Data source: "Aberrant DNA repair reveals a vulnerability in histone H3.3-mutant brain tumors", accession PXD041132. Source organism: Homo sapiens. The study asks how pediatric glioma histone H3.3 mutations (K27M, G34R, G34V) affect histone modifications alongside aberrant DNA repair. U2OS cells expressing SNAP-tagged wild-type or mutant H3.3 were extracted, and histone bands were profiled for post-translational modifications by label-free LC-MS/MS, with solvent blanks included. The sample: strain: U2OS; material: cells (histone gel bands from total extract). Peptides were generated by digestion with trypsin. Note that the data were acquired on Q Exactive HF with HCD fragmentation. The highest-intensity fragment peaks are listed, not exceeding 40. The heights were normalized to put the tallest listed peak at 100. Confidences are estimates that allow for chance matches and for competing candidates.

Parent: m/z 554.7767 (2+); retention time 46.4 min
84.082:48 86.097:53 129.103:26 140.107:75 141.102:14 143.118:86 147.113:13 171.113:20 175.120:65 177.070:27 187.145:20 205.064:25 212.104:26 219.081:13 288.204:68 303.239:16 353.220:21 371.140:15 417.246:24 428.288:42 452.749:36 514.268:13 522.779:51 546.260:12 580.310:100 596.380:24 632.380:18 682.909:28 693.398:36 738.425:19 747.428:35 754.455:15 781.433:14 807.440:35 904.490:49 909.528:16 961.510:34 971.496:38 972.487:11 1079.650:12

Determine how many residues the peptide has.
9 amino acid residues.

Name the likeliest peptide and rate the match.
M(ox)GPNIYELR - 99%

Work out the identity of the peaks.
86.097 imm. L/I | 175.120 y1 | 177.070 a2 | 205.064 b2 | 212.104 int PN | 288.204 y2 | 417.246 y3 | 452.749 y7++ | 522.779 p-CH4SO++ | 546.260 p-NH3++ | 580.310 y4 | 693.398 y5 | 807.440 y6 | 904.490 y7 | 961.510 y8

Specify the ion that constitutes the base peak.
m/z 580.310, ion y4, the last 4 residues (YELR), charge 1+.